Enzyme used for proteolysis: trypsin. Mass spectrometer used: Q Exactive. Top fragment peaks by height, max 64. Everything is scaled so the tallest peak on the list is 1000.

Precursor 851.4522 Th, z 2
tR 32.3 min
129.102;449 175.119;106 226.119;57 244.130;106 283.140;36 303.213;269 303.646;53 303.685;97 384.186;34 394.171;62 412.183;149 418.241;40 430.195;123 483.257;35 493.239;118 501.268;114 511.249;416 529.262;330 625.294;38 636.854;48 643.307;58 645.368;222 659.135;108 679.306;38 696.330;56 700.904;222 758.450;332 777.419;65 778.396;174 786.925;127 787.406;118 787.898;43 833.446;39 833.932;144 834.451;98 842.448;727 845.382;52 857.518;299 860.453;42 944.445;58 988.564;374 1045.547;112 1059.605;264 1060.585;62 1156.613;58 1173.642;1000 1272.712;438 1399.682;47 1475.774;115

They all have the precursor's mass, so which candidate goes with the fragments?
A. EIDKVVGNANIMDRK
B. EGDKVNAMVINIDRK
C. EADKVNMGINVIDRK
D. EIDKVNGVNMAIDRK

B, which is EGDKVNAMVINIDRK.

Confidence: confident
Annotated peaks: 303.21 y2, 418.24 y3, 645.37 y5, 758.45 y6, 857.52 y7, 988.56 y8, 1059.61 y9, 1173.64 y10, 1272.71 y11, 636.85 y11^2+, 700.90 y12^2+, 786.93 y14^2+, 430.20 b4, 529.26 b5, 643.31 b6, 845.38 b8, 944.45 b9, 1399.68 b13, 778.40 b14^2+, 129.10 y1-H2O, 1156.61 y10-NH3, 412.18 b4-H2O, 511.25 b5-H2O, 625.29 b6-H2O, 696.33 b7-H2O, 501.27 a5, 842.45 parent-H2O^2+, 244.13 int DK